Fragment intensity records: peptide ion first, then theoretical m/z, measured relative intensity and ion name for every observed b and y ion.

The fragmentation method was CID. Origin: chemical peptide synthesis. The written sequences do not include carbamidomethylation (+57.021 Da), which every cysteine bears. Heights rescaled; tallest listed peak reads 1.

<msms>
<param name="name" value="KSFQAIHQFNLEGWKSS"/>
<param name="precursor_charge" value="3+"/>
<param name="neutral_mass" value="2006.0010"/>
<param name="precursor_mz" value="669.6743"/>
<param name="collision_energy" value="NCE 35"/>
<mass_to_charge>193.082 216.134 254.132 281.653 321.177 338.195 347.164 363.203 403.706 406.724 470.754 491.261 507.256 534.261 544.288 562.298 564.278 598.291 601.309 657.851 675.382 693.320 722.373 723.362 750.883 758.881 806.404 812.441 822.910 843.923 896.444 907.970 920.447 940.500 951.487 1067.516 1087.568 1195.574 1332.633</mass_to_charge>
<I>0.01 0.01 0.01 0.01 0.08 0.02 0.01 0.02 0.02 0.03 0.21 0.03 0.03 0.05 0.10 0.07 0.23 0.10 0.33 0.66 0.12 0.13 0.28 0.08 0.26 0.05 0.11 0.26 0.09 0.93 0.19 0.38 0.15 1.00 0.13 0.13 0.03 0.05 0.03</I>
<label>"y(2)+" "b(2)+" "y(4)++" "b(5)++" "y(3)+" "b(6)++" "y(6)++" "b(3)+" "y(7)++" "b(7)++" "b(8)++" "b(4)+" "y(4)+" "y(9)++" "b(9)++" "b(5)+" "y(5)+" "y(10)++" "b(10)++" "b(11)++" "b(6)+" "y(6)+" "b(12)++" "y(12)++" "b(13)++" "y(13)++" "y(7)+" "b(7)+" "y(14)++" "b(14)++" "y(15)++" "b(15)++" "y(8)+" "b(8)+" "b(16)++" "y(9)+" "b(9)+" "y(10)+" "y(11)+"</label>
</msms>

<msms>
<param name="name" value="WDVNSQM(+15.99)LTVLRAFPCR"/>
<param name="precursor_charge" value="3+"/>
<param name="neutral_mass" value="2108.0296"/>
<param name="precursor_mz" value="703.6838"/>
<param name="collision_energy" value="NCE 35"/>
<mass_to_charge>302.114 401.182 403.708 432.202 460.250 509.784 515.225 560.308 579.271 602.257 616.850 650.308 690.368 730.315 754.397 765.890 797.913 806.409 839.424 854.935 877.351 887.951 904.469 919.493 961.982 967.966 990.435 1018.561 1091.483</mass_to_charge>
<I>0.23 0.15 0.08 0.08 0.19 0.38 0.07 0.26 0.03 0.05 0.23 0.07 0.27 0.03 0.26 0.06 0.47 0.01 0.02 1.00 0.02 0.01 0.85 0.01 0.33 0.09 0.03 0.02 0.05</I>
<label>"b(2)+" "b(3)+" "y(6)++" "y(3)+" "y(7)++" "y(8)++" "b(4)+" "y(9)++" "y(4)+" "b(5)+" "y(10)++" "y(5)+" "y(11)++" "b(6)+" "y(12)++" "b(13)++" "y(13)++" "y(6)+" "b(14)++" "y(14)++" "b(7)+" "b(15)++" "y(15)++" "y(7)+" "y(16)++" "b(16)++" "b(8)+" "y(8)+" "b(9)+"</label>
</msms>

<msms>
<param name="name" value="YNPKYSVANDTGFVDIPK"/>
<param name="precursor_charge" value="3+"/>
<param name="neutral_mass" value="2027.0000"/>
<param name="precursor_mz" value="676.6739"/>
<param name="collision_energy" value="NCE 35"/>
<mass_to_charge>244.166 252.134 286.176 357.250 359.710 375.166 388.221 426.716 438.745 462.235 472.277 496.258 503.261 519.256 553.280 571.345 576.770 588.798 627.293 638.333 655.804 666.325 718.413 729.338 753.357 763.380 775.435 778.873 827.428 836.386 852.425 875.954 876.483 892.928 923.462 932.976 941.455 991.509 1037.505 1105.552 1152.532</mass_to_charge>
<I>0.32 0.02 0.01 0.12 0.03 0.02 0.03 0.02 0.09 0.12 0.19 0.07 0.08 0.13 0.15 0.33 0.35 0.15 0.81 0.21 0.21 0.09 0.33 0.13 0.05 0.11 1.00 0.15 0.06 0.30 0.32 0.15 0.42 0.61 0.22 0.06 0.04 0.19 0.07 0.10 0.05</I>
<label>"y(2)+" "b(4)++" "y(5)++" "y(3)+" "y(6)++" "b(3)+" "y(7)++" "b(7)++" "y(8)++" "b(8)++" "y(4)+" "y(9)++" "b(4)+" "b(9)++" "y(10)++" "y(5)+" "b(10)++" "y(11)++" "b(11)++" "y(12)++" "b(12)++" "b(5)+" "y(6)+" "b(13)++" "b(6)+" "y(14)++" "y(7)+" "b(14)++" "y(15)++" "b(15)++" "b(7)+" "y(16)++" "y(8)+" "b(16)++" "b(8)+" "y(17)++" "b(17)++" "y(9)+" "b(9)+" "y(10)+" "b(10)+"</label>
</msms>

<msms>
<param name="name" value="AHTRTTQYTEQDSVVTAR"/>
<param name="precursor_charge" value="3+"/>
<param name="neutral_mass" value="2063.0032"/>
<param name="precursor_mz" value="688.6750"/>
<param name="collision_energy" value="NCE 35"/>
<mass_to_charge>209.103 233.630 246.156 284.154 310.151 334.677 347.204 374.203 398.707 438.233 446.272 466.252 480.238 502.754 530.762 545.341 553.278 567.300 595.283 632.373 634.810 659.313 668.347 698.839 716.826 747.400 749.363 760.342 796.406 799.886 809.876 859.411 875.458 877.937 909.935 928.461 945.453 959.469 996.990 1004.501 1060.517 1105.548 1189.560 1268.612</mass_to_charge>
<I>0.07 0.07 0.07 0.07 0.03 0.07 0.31 0.07 0.14 0.14 0.83 0.17 0.48 0.17 0.52 0.38 0.17 0.17 0.90 0.83 0.48 1.00 0.31 0.07 0.83 0.93 0.10 0.45 0.28 0.07 0.38 0.72 0.76 0.21 0.31 0.52 0.34 0.48 0.03 0.41 0.14 0.24 0.10 0.07</I>
<label>"b(2)+" "b(4)++" "y(2)+" "b(5)++" "b(3)+" "b(6)++" "y(3)+" "y(7)++" "b(7)++" "y(8)++" "y(4)+" "b(4)+" "b(8)++" "y(9)++" "b(9)++" "y(5)+" "y(10)++" "b(5)+" "b(10)++" "y(6)+" "y(11)++" "b(11)++" "b(6)+" "y(12)++" "b(12)++" "y(7)+" "y(13)++" "b(13)++" "b(7)+" "y(14)++" "b(14)++" "b(15)++" "y(8)+" "y(15)++" "b(16)++" "y(16)++" "b(17)++" "b(8)+" "y(17)++" "y(9)+" "b(9)+" "y(10)+" "b(10)+" "y(11)+"</label>
</msms>

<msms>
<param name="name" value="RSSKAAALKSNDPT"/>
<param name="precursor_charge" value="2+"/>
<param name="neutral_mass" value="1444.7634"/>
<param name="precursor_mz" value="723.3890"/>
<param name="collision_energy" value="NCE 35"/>
<mass_to_charge>217.118 446.188 457.283 459.267 530.305 533.220 557.820 601.342 615.333 645.338 661.315 663.860 672.379 774.399 785.463 845.436 913.558 987.511 1000.590 1114.633 1229.660</mass_to_charge>
<I>0.05 0.02 0.05 0.03 0.02 0.02 0.05 0.06 1.00 0.02 0.06 0.09 0.09 0.03 0.12 0.02 0.12 0.02 0.02 0.01 0.28</I>
<label>"y(2)+" "y(4)+" "b(9)++" "b(4)+" "b(5)+" "y(5)+" "b(11)++" "b(6)+" "b(12)++" "y(13)++" "y(6)+" "b(13)++" "b(7)+" "y(7)+" "b(8)+" "y(8)+" "b(9)+" "y(10)+" "b(10)+" "b(11)+" "b(12)+"</label>
</msms>

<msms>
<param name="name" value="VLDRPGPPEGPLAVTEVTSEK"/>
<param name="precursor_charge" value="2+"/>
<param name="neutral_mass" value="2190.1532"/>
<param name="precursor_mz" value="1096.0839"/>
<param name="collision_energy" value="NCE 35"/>
<mass_to_charge>363.187 464.235 484.288 558.296 563.304 587.322 614.838 638.362 650.356 680.354 692.346 699.891 728.880 735.415 750.414 777.406 793.394 805.917 814.936 832.468 854.444 864.470 892.462 914.994 932.494 958.510 961.510 963.499 990.008 1018.532 1023.031 1046.550 1076.583 1115.584 1173.636 1228.668 1230.658 1299.706 1359.700 1398.774 1456.753 1499.822 1553.806 1610.827 1628.864 1707.880 1727.933 1828.980 1916.012</mass_to_charge>
<I>0.06 0.17 0.13 0.01 0.13 0.01 0.02 0.06 0.10 0.01 0.10 0.06 0.02 0.03 0.05 0.05 0.22 0.08 0.06 0.03 0.05 0.08 0.12 0.09 1.00 0.05 0.36 0.10 0.11 0.10 0.13 0.06 0.02 0.01 0.06 0.12 0.28 0.21 0.02 0.33 0.05 0.10 0.07 0.03 0.24 0.14 0.20 0.07 0.03</I>
<label>"y(3)+" "y(4)+" "b(4)+" "b(11)++" "y(5)+" "y(11)++" "b(12)++" "b(6)+" "b(13)++" "y(13)++" "y(6)+" "b(14)++" "y(14)++" "b(7)+" "b(15)++" "y(15)++" "y(7)+" "y(16)++" "b(16)++" "b(8)+" "y(17)++" "b(17)++" "y(8)+" "b(18)++" "y(18)++" "b(19)++" "b(9)+" "y(9)+" "y(19)++" "b(10)+" "b(20)++" "y(20)++" "y(10)+" "b(11)+" "y(11)+" "b(12)+" "y(12)+" "b(13)+" "y(13)+" "b(14)+" "y(14)+" "b(15)+" "y(15)+" "y(16)+" "b(16)+" "y(17)+" "b(17)+" "b(18)+" "b(19)+"</label>
</msms>

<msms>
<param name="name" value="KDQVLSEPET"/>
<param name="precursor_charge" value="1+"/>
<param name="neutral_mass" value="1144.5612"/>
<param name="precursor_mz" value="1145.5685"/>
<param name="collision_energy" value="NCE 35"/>
<mass_to_charge>346.161 471.256 584.340 671.372 800.415 897.468 902.447 1026.510</mass_to_charge>
<I>0.02 0.03 0.13 0.07 1.00 0.03 0.02 0.24</I>
<label>"y(3)+" "b(4)+" "b(5)+" "b(6)+" "b(7)+" "b(8)+" "y(8)+" "b(9)+"</label>
</msms>

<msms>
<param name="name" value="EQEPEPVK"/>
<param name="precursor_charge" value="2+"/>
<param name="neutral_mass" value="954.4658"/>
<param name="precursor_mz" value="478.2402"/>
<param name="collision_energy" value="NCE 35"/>
<mass_to_charge>147.113 258.108 285.168 343.234 349.690 387.151 472.277 569.329 613.246 698.372</mass_to_charge>
<I>0.04 0.03 0.02 0.46 0.05 0.03 0.02 1.00 0.01 0.19</I>
<label>"y(1)+" "b(2)+" "y(5)++" "y(3)+" "y(6)++" "b(3)+" "y(4)+" "y(5)+" "b(5)+" "y(6)+"</label>
</msms>

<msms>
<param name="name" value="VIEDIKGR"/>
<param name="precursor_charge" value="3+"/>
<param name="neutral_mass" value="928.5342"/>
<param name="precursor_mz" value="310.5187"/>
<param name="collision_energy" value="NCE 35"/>
<mass_to_charge>213.160 232.140 237.163 294.677 342.202 349.708 359.198 415.740 457.229</mass_to_charge>
<I>0.19 0.04 1.00 0.04 0.01 0.12 0.95 0.36 0.25</I>
<label>"b(2)+" "y(2)+" "y(4)++" "y(5)++" "b(3)+" "b(6)++" "y(6)++" "y(7)++" "b(4)+"</label>
</msms>

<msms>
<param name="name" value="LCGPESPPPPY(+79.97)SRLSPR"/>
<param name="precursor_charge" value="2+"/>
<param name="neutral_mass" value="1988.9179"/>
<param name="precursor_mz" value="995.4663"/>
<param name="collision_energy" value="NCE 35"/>
<mass_to_charge>359.204 472.288 528.255 557.239 576.782 625.308 628.389 644.271 673.834 715.421 717.350 741.324 759.826 781.872 816.368 830.398 838.376 858.909 859.884 908.410 935.429 938.924 958.451 1055.503 1152.556 1249.609 1275.512 1346.662 1362.544 1433.694 1518.645 1631.729 1718.761 1815.814</mass_to_charge>
<I>0.04 0.03 0.06 0.04 0.16 0.22 0.03 0.09 0.41 0.06 0.08 0.05 0.02 0.08 0.01 0.21 0.07 0.34 0.03 0.02 0.05 0.09 0.05 0.11 0.30 0.52 0.02 1.00 0.02 0.15 0.02 0.07 0.04 0.03</I>
<label>"y(3)+" "y(4)+" "y(8)++" "b(5)+" "y(9)++" "y(10)++" "y(5)+" "b(6)+" "y(11)++" "y(6)+" "y(12)++" "b(7)+" "b(13)++" "y(13)++" "b(14)++" "y(14)++" "b(8)+" "y(15)++" "b(15)++" "b(16)++" "b(9)+" "y(16)++" "y(7)+" "y(8)+" "y(9)+" "y(10)+" "b(11)+" "y(11)+" "b(12)+" "y(12)+" "b(13)+" "b(14)+" "b(15)+" "b(16)+"</label>
</msms>

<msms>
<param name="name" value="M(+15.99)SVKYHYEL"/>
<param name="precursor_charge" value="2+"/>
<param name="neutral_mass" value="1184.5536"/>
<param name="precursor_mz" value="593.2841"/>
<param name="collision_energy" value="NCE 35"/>
<mass_to_charge>235.075 261.145 313.154 334.143 381.684 424.208 462.238 463.215 476.250 519.766 527.737 561.267 625.301 724.330 762.360 852.425 925.424 951.493</mass_to_charge>
<I>0.05 0.03 0.01 0.07 0.04 0.06 0.03 0.12 0.01 0.04 1.00 0.38 0.02 0.03 0.20 0.08 0.14 0.02</I>
<label>"b(2)+" "y(2)+" "b(5)++" "b(3)+" "b(6)++" "y(3)+" "b(4)+" "b(7)++" "y(7)++" "y(8)++" "b(8)++" "y(4)+" "b(5)+" "y(5)+" "b(6)+" "y(6)+" "b(7)+" "y(7)+"</label>
</msms>

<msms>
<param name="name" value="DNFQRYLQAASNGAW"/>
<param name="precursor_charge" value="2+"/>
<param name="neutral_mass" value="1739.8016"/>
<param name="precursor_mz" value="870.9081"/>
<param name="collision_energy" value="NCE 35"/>
<mass_to_charge>276.134 333.156 447.199 534.231 568.778 604.296 605.268 647.812 661.305 676.305 682.839 704.834 733.345 756.373 768.863 804.363 813.395 824.369 917.448 937.453 1065.511 1080.511 1136.548 1207.585 1236.612 1294.617 1364.671 1408.660 1465.682 1536.719</mass_to_charge>
<I>0.02 0.03 0.04 0.32 0.02 0.05 0.16 0.02 0.06 0.21 0.01 0.07 0.25 0.04 0.63 0.28 0.02 0.08 0.05 0.35 0.45 0.03 0.42 1.00 0.02 0.15 0.01 0.11 0.02 0.02</I>
<label>"y(2)+" "y(3)+" "y(4)+" "y(5)+" "b(9)++" "b(10)++" "y(6)+" "b(11)++" "b(5)+" "y(7)+" "y(12)++" "b(12)++" "b(13)++" "y(13)++" "b(14)++" "y(8)+" "y(14)++" "b(6)+" "y(9)+" "b(7)+" "b(8)+" "y(10)+" "b(9)+" "b(10)+" "y(11)+" "b(11)+" "y(12)+" "b(12)+" "b(13)+" "b(14)+"</label>
</msms>

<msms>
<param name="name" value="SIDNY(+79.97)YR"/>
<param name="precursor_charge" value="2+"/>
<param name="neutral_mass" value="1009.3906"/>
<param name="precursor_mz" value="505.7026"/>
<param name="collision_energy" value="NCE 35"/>
<mass_to_charge>175.119 201.123 316.150 338.182 348.131 405.645 430.193 462.187 581.212 673.223 695.255 810.282 836.286</mass_to_charge>
<I>0.06 0.20 0.09 0.10 0.02 0.18 0.03 0.06 0.07 0.05 0.15 1.00 0.02</I>
<label>"y(1)+" "b(2)+" "b(3)+" "y(2)+" "y(4)++" "y(5)++" "b(4)+" "y(6)++" "y(3)+" "b(5)+" "y(4)+" "y(5)+" "b(6)+"</label>
</msms>

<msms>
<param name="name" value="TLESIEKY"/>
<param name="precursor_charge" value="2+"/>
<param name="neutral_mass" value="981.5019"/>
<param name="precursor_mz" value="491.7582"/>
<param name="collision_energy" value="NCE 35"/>
<mass_to_charge>182.081 215.139 310.176 344.182 384.692 401.221 431.214 439.219 441.234 544.298 552.303 639.335 673.340 768.377 801.435 881.461</mass_to_charge>
<I>0.28 0.37 0.15 0.09 0.01 0.09 0.04 0.14 0.05 0.06 0.07 0.31 0.11 1.00 0.34 0.02</I>
<label>"y(1)+" "b(2)+" "y(2)+" "b(3)+" "y(6)++" "b(7)++" "b(4)+" "y(3)+" "y(7)++" "b(5)+" "y(4)+" "y(5)+" "b(6)+" "y(6)+" "b(7)+" "y(7)+"</label>
</msms>